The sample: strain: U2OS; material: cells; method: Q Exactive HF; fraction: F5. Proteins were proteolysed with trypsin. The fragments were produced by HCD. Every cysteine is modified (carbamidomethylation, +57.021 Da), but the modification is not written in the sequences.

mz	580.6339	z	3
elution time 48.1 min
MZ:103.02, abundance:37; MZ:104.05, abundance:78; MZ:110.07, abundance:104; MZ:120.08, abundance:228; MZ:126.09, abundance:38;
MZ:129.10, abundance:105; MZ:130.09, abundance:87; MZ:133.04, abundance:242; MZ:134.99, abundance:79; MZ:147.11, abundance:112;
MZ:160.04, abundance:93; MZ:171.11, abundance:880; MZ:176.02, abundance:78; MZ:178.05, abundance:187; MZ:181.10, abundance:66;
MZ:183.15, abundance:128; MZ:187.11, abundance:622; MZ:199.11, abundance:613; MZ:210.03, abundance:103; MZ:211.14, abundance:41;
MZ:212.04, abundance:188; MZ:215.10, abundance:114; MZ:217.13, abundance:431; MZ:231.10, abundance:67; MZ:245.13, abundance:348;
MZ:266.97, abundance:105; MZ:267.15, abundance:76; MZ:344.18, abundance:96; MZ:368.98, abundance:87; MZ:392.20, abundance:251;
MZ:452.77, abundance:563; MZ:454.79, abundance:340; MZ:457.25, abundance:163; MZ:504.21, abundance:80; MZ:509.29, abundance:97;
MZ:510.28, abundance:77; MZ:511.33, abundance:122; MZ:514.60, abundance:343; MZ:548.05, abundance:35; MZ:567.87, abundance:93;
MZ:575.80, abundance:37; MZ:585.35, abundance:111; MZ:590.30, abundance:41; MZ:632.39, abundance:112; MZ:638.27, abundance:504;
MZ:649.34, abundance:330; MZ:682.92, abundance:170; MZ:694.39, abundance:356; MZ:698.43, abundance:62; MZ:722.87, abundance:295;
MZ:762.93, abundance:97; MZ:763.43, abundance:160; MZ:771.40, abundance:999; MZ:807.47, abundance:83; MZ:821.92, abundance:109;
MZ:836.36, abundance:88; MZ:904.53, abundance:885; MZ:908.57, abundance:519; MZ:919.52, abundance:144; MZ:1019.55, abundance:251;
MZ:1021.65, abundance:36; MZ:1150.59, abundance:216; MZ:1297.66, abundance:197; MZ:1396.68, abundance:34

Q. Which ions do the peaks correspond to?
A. 771.40: y12++; 904.53: y7; 171.11: a2; 199.11: b2; 452.77: y7++; 638.27: internal-PFFMD; 217.13: internal-PF-CO; 694.39: y5; 245.13: internal-PF; 514.60: y12+++; 649.34: y10++; 722.87: y11++; 392.20: internal-PFF; 1019.55: y8; 120.08: imm(F); 1150.59: y9; 1297.66: y10; 183.15: internal-PI-CO; 147.11: y1; 821.92: y13++; 129.10: y1-H2O; 836.36: b7; 130.09: y1-NH3; 807.47: y6; 104.05: imm(M); 510.28: y8++; 181.10: b2-H2O; 590.30: b5; 211.14: internal-PI; 575.80: y9++

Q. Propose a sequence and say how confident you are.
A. {"PTPFFMDPIYRVEK": "99%"}